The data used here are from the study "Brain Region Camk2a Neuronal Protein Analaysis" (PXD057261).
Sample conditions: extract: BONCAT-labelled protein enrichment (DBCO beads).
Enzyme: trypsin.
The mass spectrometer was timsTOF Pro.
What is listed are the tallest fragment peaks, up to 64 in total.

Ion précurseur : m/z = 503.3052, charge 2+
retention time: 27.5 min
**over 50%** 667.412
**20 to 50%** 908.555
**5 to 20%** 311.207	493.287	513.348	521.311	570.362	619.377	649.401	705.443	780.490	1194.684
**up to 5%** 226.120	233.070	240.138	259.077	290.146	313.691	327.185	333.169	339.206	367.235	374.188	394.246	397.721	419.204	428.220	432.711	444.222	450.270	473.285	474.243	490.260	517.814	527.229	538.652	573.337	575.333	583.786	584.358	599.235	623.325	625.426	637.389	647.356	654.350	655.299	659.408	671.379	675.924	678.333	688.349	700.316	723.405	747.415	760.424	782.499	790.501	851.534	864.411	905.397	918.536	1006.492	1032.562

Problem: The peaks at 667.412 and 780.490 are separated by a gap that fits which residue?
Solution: The match is leucine or isoleucine (L/I): gap 113.078, residue mass 113.084.

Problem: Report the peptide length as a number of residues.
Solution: 11 residues.

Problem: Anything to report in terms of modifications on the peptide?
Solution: The answer is no.

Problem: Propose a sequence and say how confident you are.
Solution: PGALPGPGLVK
Confidence: firm, 99%
Other contenders: none close

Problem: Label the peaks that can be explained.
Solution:
226.120,b3
311.207,a4
339.206,b4
367.235,internal PGLV
513.348,y5
521.311,internal PGPGLV
570.362,y6
647.356,b8
667.412,y7
760.424,b9
780.490,y8
851.534,y9
908.555,y10

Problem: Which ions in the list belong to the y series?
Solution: y5, y6, y7, y8, y9 and y10.

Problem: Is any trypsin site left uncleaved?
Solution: No missed sites.